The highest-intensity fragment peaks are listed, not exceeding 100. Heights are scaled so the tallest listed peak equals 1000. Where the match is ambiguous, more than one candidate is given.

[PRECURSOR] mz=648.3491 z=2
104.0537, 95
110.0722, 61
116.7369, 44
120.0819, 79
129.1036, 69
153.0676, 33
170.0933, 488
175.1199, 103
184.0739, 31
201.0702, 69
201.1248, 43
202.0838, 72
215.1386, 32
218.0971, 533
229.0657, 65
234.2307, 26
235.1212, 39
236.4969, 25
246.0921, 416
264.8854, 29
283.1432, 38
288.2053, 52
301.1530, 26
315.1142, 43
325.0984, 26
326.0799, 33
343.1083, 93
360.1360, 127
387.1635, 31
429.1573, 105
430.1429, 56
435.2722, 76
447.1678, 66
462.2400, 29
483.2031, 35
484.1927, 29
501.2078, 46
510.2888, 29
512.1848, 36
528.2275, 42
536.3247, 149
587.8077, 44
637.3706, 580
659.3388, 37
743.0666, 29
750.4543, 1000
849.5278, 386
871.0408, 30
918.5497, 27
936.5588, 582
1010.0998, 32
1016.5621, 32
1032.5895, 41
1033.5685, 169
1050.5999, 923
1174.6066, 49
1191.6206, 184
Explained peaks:
immonium M: 104.0537
immonium F: 120.0819
y1: 175.1199
internal NS-18: 184.0739
internal NS: 202.0838
internal LT: 215.1386
a2: 218.0971
b2-17: 229.0657
b2: 246.0921
internal NSV-18: 283.1432
y2: 288.2053
internal NSV: 301.1530
b3-17: 343.1083
b3: 360.1360
b4-18: 429.1573
b4-17: 430.1429
y3: 435.2722
b4: 447.1678
b5-18: 528.2275
y4: 536.3247
y5: 637.3706
y6: 750.4543
y7: 849.5278
y8-18: 918.5497
y8: 936.5588
y9-18: 1032.5895
y9-17: 1033.5685
y9: 1050.5999
Match: NMNSVLTTFLR (confidence 99%)
Mods: none
Chemical formula: C56H94N16O17S
Calculated monoisotopic mass: 1294.6704 Da
Error: +10.2 ppm
Backbone bonds with an ion: 9 of 10
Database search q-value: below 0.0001
Protein match: Histidine kinase (C3Y92_01660, A0A4P6HGZ4)
Location: 237-247
Order taken from the database: N1-M2

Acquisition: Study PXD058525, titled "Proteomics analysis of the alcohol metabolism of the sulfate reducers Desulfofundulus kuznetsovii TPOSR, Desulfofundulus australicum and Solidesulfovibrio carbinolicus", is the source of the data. Digested with trypsin. Which instrument and fragmentation? Orbitrap Exploris 480 and HCD.